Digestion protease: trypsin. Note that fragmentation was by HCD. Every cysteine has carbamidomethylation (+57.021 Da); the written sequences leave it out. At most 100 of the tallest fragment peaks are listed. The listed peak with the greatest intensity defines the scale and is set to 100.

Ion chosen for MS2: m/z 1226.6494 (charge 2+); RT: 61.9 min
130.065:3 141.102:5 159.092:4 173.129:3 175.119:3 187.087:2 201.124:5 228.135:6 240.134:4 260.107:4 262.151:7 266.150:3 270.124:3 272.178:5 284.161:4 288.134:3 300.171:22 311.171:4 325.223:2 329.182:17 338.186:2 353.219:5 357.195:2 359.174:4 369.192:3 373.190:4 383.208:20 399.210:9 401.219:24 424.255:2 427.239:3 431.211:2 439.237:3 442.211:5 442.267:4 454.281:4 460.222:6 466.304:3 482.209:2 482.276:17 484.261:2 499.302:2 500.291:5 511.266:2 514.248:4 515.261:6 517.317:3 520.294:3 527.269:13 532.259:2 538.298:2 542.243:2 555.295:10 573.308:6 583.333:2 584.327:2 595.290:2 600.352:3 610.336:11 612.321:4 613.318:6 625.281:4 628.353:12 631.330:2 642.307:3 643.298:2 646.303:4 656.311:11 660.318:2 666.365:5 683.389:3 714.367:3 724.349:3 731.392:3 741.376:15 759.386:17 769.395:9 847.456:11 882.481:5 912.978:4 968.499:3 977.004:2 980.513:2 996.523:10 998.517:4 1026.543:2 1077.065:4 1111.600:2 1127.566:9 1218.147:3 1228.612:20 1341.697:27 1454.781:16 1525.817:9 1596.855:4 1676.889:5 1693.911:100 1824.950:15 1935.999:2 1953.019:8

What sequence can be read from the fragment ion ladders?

From precursor m/z 1226.6494 and charge 2+, the neutral mass comes to 2451.284 Da.

y series, read from the C-terminus, beginning at water plus a proton (19.018):
y1 175.119: +156.101 = R
y2 262.151: +87.032 = S
y3 399.210: +137.059 = H
y4 527.269: +128.059 = Q
y5 656.311: +129.042 = E
y6 769.395: +113.084 = L/I
y7 882.481: +113.086 = L/I
y8 996.523: +114.042 = N
y9 1127.566: +131.043 = M
y10 1228.612: +101.046 = T
y11 1341.697: +113.085 = L/I
y12 1454.781: +113.084 = L/I
y13 1525.817: +71.036 = A
y14 1596.855: +71.038 = A
y15 1693.911: +97.056 = P
y16 1824.950: +131.039 = M
y17 1953.019: +128.069 = Q
MH+ - last y ion: 499.27 = an unread stretch

b ladder (N-terminus first), start = proton (1.007):
b2 300.171: +299.164 = tentatively L/I + W, order unknown
b3 401.219: +101.048 = T
b4 500.291: +99.072 = V
b6 759.386: +259.095 = tentatively C(+57.02) + V, or M + Q, order unknown
b 998.517: +239.131 = an unread stretch
b 1111.600: +113.083 = L/I

These steps get as far as <299.164>TVQMPAALLTMNLLEQHSR, leaving the gaps open. I and L are not distinguished.

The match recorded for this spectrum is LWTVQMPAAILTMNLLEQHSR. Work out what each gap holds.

Gap 299.164 -> LW (299.163)
The peptide's calculated mass is 2451.277 Da.

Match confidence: 99%
Fragment annotation: 175.119 (y1); 262.151 (y2); 399.210 (y3); 527.269 (y4); 656.311 (y5); 769.395 (y6); 882.481 (y7); 996.523 (y8); 1127.566 (y9); 1228.612 (y10); 1341.697 (y11); 1454.781 (y12); 1525.817 (y13); 1596.855 (y14); 1693.911 (y15); 847.456 (y15++); 1824.950 (y16); 912.978 (y16++); 1953.019 (y17); 977.004 (y17++); 1026.543 (y18++); 1077.065 (y19++); 300.171 (b2); 401.219 (b3); 500.291 (b4); 759.386 (b6); 998.517 (b9); 1111.600 (b10); 1676.889 (y15-NH3); 968.499 (y17-NH3++); 383.208 (b3-H2O); 482.276 (b4-H2O); 610.336 (b5-H2O); 741.376 (b6-H2O); 272.178 (a2); 731.392 (a6); 173.129 (internal TV-CO); 201.124 (internal TV); 228.135 (internal VQ); 240.134 (internal PAA); 260.107 (internal QM); 270.124 (internal WT-H2O); 288.134 (internal WT); 311.171 (internal TVQ-H2O); 329.182 (internal TVQ); 353.219 (internal PAAI); 359.174 (internal VQM); 460.222 (internal TVQM); 466.304 (internal PAAIL); 515.261 (internal WTVQ); 159.092 (Imm-W)